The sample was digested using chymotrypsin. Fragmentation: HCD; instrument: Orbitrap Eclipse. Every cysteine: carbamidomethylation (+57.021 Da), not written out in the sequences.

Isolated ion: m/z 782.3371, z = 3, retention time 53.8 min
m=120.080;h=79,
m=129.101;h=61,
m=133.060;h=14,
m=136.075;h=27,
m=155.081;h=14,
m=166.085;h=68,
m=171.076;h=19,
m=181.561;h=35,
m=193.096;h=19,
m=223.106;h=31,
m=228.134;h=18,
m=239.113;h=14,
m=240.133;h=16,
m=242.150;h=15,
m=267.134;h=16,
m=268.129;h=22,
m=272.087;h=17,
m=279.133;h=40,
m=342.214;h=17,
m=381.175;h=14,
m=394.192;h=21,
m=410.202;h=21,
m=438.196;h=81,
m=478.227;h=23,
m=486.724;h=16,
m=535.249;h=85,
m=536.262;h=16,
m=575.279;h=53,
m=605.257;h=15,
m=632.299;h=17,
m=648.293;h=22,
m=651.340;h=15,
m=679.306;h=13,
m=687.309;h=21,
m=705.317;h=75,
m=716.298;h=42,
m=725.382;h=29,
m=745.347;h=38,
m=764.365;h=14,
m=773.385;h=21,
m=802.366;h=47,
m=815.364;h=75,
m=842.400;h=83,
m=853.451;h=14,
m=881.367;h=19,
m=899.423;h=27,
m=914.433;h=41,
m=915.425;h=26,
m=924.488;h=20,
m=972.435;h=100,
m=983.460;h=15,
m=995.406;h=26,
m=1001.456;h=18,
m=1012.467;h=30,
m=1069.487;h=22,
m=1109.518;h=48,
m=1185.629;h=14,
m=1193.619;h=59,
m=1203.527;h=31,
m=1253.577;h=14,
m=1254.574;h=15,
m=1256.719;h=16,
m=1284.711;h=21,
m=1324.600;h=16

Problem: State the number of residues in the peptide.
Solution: It contains 21 residues.

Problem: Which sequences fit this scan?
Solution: GYTEHQVVSSDFNSDTHSSTF
Confidence: 0.99
Alternatives: none in contention

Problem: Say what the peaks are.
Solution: immonium F 120.080; immonium Y 136.075; y1 166.085; a2 193.096; y2 267.134; y6 679.306; b6 716.298; b7 815.364; y8 881.367; b8 914.433; b9-H2O 983.460; y9 995.406; b9 1001.456; b11 1203.527

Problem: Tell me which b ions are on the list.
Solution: b6, b7, b8, b9 and b11.

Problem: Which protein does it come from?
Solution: Glyceraldehyde-3-phosphate dehydrogenase (GAPDH, P04406), residues 275 to 295.

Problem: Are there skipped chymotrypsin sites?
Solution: 2 missed, following Y2 and F12.

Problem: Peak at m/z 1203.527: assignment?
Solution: The ion b11 gives the peak at m/z 1203.527; it corresponds to the first 11 residues (GYTEHQVVSSD), charge 1+.